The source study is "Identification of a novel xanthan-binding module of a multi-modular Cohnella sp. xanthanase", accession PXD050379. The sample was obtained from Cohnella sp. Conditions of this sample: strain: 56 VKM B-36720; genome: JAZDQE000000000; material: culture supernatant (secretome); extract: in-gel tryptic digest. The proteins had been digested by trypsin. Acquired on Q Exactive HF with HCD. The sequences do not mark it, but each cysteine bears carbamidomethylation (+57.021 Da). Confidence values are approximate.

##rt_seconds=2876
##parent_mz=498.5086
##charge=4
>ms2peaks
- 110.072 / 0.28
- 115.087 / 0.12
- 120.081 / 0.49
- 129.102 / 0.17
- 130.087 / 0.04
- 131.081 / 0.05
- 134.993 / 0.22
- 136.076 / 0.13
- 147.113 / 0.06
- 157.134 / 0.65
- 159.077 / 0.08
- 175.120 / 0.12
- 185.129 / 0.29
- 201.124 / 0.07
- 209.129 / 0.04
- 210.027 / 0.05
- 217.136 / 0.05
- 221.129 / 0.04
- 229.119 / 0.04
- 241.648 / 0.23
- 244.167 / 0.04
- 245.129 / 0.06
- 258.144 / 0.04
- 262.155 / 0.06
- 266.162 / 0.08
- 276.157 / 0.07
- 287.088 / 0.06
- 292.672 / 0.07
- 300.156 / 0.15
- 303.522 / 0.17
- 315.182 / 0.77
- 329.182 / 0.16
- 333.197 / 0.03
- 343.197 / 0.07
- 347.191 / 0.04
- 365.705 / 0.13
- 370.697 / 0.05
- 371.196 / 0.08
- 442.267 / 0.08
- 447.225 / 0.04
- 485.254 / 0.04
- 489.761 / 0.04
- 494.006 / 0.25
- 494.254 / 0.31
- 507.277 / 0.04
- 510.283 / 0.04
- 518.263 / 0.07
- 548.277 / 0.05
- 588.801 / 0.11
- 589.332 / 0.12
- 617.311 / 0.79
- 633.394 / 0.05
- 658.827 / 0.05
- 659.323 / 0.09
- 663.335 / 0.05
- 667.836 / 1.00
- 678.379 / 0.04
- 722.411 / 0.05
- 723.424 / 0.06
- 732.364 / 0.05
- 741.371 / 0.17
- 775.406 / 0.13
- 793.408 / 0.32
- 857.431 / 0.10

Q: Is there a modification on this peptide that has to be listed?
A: No, none to report.

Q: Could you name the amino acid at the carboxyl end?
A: Arginine, symbol R.

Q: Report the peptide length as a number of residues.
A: Residues: 15.

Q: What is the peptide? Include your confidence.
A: HKPFFTGYRPQFYFR
ID confidence: very high

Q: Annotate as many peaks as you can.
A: 110.07 H immonium | 120.08 F immonium | 131.08 TG-CO internal | 136.08 Y immonium | 159.08 TG internal | 175.12 y1 | 217.14 PF-CO internal | 245.13 PF internal | 266.16 b2 | 329.18 b5++ | 370.70 b6-H2O++ | 371.20 b6-NH3++ | 485.25 y3 | 494.01 prec-H2O++++ | 494.25 prec-NH3++++ | 507.28 y7++ | 510.28 b4 | 588.80 y8++ | 617.31 y9++ | 658.83 y10-H2O++ | 659.32 y10-NH3++ | 667.84 y10++ | 732.36 y11-H2O++ | 741.37 y11++ | 857.43 y6

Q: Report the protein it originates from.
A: Elongation factor Tu (tuf, A0A3D9HUE5, Cohnella phaseoli), residues 323 to 337; number of other genes with the same peptide: 1.